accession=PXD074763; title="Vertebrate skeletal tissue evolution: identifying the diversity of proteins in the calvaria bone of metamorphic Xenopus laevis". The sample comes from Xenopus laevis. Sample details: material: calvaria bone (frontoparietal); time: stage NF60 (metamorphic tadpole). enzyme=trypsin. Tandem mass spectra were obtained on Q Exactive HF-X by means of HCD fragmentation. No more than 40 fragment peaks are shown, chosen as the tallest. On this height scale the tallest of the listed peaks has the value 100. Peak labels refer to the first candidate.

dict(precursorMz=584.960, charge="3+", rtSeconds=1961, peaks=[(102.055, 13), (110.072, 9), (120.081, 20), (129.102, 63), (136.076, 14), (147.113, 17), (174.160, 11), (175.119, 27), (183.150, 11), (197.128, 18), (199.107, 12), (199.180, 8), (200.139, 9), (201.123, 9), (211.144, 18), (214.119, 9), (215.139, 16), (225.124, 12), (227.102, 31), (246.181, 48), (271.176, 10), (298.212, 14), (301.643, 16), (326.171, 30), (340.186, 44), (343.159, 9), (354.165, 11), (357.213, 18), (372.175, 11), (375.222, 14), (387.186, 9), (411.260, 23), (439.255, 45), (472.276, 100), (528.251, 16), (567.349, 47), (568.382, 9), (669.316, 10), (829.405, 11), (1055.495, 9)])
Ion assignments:
mz,ion
387.186,y4
829.405,y8
1055.495,y10
528.251,y10 2+
372.175,b3
225.124,b2-H2O
354.165,b3-H2O
102.055,a1
215.139,a2
Best candidate: EIEVNIPEGQEKPEAA
Match confidence: highly likely, 85%
Other contenders: none close
Mods: none
Chemical formula: C75H121N19O29
Theoretical neutral mass: 1751.8578 Da
Intensity explained: 13%
Cleavages seen: 4 of 15
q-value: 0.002
Order taken from the database: E1-E3, V4-I6, P7-E8, G9-K12, P13-A16